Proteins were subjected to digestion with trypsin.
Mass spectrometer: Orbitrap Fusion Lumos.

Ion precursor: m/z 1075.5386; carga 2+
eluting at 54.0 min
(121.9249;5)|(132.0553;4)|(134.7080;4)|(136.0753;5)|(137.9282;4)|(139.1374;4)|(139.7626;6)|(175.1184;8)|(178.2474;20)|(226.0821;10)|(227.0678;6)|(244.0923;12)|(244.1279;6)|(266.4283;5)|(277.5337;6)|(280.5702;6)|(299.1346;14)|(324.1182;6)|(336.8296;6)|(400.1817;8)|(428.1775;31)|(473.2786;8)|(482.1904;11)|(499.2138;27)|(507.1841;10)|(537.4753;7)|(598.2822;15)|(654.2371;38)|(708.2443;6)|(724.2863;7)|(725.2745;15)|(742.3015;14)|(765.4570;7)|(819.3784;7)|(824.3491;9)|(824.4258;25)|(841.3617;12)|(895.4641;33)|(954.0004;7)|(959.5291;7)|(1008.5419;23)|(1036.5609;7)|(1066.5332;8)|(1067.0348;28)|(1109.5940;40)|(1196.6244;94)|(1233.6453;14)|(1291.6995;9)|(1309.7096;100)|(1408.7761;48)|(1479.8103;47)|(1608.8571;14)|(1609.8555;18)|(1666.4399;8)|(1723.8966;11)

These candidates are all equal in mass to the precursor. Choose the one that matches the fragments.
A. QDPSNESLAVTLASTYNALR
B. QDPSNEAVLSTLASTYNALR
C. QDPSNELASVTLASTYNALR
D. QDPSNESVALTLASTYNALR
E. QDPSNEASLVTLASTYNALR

B. Matches (b and y ions) = 11 for A, 16 for B, 11 for C, 11 for D and 13 for E.

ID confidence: very high
What each peak is:
175.1184  y_1+
473.2786  y_4+
824.4258  y_7+
895.4641  y_8+
1008.5419  y_9+
1109.5940  y_10+
1196.6244  y_11+
1309.7096  y_12+
1408.7761  y_13+
1479.8103  y_14+
1608.8571  y_15+
954.0004  y_18++
244.0923  b_2+
428.1775  b_4+
742.3015  b_7+
841.3617  b_8+
1291.6995  y_12-H2O+
226.0821  b_2-H2O+
227.0678  b_2-NH3+
324.1182  b_3-NH3+
654.2371  b_6-NH3+
724.2863  b_7-H2O+
725.2745  b_7-NH3+
824.3491  b_8-NH3+
400.1817  a_4+
1066.5332  p-H2O++
1067.0348  p-NH3++
299.1346  int(PSN)
499.2138  int(PSNEA)
598.2822  int(PSNEAV)
136.0753  Y immonium
1609.8555  y_15+ 13C